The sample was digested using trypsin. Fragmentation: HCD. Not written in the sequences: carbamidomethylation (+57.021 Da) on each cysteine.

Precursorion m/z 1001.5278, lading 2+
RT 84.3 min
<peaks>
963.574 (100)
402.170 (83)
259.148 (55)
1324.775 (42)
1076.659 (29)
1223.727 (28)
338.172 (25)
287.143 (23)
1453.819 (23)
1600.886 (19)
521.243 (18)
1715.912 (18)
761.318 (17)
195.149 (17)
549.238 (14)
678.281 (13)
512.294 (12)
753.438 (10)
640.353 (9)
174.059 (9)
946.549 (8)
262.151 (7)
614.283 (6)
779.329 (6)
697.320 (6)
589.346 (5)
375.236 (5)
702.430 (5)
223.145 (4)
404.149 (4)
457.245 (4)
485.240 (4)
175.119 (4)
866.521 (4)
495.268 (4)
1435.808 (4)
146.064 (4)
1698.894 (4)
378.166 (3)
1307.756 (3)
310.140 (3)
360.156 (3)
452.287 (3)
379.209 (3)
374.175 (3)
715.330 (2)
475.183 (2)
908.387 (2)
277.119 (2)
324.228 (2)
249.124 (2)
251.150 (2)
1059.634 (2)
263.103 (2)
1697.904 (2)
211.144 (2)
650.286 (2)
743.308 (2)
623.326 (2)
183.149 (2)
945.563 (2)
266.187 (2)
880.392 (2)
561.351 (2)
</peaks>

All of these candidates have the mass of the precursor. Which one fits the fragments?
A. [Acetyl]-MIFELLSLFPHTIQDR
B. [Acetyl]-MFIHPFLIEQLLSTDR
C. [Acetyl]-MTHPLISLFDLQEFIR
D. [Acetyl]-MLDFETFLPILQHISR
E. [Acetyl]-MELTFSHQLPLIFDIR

Option D. Match counts for b and y ions: 4 for A, 2 for B, 2 for C, 20 for D and 2 for E.

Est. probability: 99%
Explained peaks:
- a1, 146.064
- b1, 174.059
- y1, 175.119
- int LP-CO, 183.149
- int LP, 211.144
- int TF, 249.124
- int HI, 251.150
- a2, 259.148
- y2, 262.151
- int DF, 263.103
- int FE, 277.119
- b2, 287.143
- int LPI, 324.228
- int FET-H2O, 360.156
- a3, 374.175
- y3, 375.236
- int FET, 378.166
- int LQH, 379.209
- b3, 402.170
- int PILQ, 452.287
- y4-NH3, 495.268
- y4, 512.294
- a4, 521.243
- b4, 549.238
- int PILQH, 589.346
- y5-NH3, 623.326
- y5, 640.353
- a5, 650.286
- b5, 678.281
- int PILQHI, 702.430
- y6, 753.438
- b6-H2O, 761.318
- b6, 779.329
- y7, 866.521
- b7-H2O, 908.387
- y8-H2O, 945.563
- y8-NH3, 946.549
- y8, 963.574
- y9-NH3, 1059.634
- y9, 1076.659
- y10, 1223.727
- y11-NH3, 1307.756
- y11, 1324.775
- y12-H2O, 1435.808
- y12, 1453.819
- y13, 1600.886
- y14-H2O, 1697.904
- y14-NH3, 1698.894
- y14, 1715.912